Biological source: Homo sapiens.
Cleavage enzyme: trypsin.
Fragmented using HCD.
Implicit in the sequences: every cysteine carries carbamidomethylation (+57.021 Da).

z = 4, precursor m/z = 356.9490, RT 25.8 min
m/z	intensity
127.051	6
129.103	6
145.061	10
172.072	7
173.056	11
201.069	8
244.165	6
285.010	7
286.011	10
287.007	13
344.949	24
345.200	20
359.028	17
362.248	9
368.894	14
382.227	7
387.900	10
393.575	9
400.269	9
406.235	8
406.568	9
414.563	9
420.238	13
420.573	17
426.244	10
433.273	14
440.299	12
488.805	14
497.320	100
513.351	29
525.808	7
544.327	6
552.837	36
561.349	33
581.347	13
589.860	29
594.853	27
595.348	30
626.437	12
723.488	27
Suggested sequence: MN(deam)GQNRPLIRPK 0.99
Mods: deamidation on N2 | Chemical formula: C60H105N21O17S | Share of listed intensity explained: 55% | Cleavages seen: 9 of 11 | Species: Homo sapiens | Precursor neutral mass: 1423.767 Da | Order not fixed by the main ion series: M1-N2, P11-K12
Peak labels:
127.051	6	none
129.103	6	y(1)-H2O
145.061	10	internal N(deam)G-CO
172.072	7	none
173.056	11	internal N(deam)G
201.069	8	none
244.165	6	y(2)
285.010	7	none
286.011	10	none
287.007	13	none
344.949	24	none
345.200	20	none
359.028	17	none
362.248	9	y(6)²⁺
368.894	14	none
382.227	7	none
387.900	10	none
393.575	9	y(10)³⁺
400.269	9	y(3)
406.235	8	none
406.568	9	none
414.563	9	none
420.238	13	none
420.573	17	none
426.244	10	none
433.273	14	none
440.299	12	y(7)²⁺
488.805	14	y(8)-NH3²⁺
497.320	100	y(8)²⁺
513.351	29	y(4)
525.808	7	none
544.327	6	none
552.837	36	y(9)-NH3²⁺
561.349	33	y(9)²⁺
581.347	13	y(10)-NH3²⁺
589.860	29	y(10)²⁺
594.853	27	none
595.348	30	none
626.437	12	y(5)
723.488	27	y(6)